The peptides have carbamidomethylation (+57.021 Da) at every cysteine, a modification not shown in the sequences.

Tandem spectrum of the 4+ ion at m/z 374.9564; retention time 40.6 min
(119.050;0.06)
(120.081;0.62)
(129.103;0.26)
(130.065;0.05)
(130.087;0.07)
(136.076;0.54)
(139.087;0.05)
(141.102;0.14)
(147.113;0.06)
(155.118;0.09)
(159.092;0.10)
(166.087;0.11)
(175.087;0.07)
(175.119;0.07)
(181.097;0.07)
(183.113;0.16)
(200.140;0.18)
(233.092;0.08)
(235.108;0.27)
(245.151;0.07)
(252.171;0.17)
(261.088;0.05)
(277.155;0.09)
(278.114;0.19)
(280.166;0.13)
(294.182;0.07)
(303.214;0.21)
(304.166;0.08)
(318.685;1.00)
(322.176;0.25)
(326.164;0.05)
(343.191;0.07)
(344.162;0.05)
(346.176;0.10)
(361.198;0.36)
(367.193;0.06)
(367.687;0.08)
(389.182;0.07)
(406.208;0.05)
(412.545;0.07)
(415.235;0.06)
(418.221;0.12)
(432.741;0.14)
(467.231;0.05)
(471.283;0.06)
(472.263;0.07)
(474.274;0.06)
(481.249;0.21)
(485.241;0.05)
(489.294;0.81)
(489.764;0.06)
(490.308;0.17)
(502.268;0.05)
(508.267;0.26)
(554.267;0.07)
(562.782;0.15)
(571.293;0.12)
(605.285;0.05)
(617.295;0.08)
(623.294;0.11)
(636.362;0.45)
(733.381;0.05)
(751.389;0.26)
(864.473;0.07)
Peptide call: NIKYNLDFWRK
ID confidence: 0.99
PTMs: none; Chemical formula: C71H105N19O17; Mass error: +1.9 ppm; Protein's organism: Homo sapiens
Peak labels:
immonium F: 120.081
y1-H2O+: 129.103
y1-NH3+: 130.087
immonium Y: 136.076
y1+: 147.113
immonium W: 159.092
a2+: 200.140
y3++: 245.151
int(YN): 278.114
y2+: 303.214
y4++: 318.685
int(WR): 343.191
y5-H2O++: 367.193
y5-NH3++: 367.687
int(KYN): 406.208
y6++: 432.741
y3-H2O+: 471.283
y3-NH3+: 472.263
y7-NH3++: 481.249
y3+: 489.294
y7++: 489.764
b4-NH3+: 502.268
y8-NH3++: 562.782
y8++: 571.293
int(DFWR): 605.285
y4+: 636.362
y5-H2O+: 733.381
y5+: 751.389
y6+: 864.473

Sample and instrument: The sample material stems from Homo sapiens. Protein cleavage by trypsin. The peptide ions were fragmented by HCD.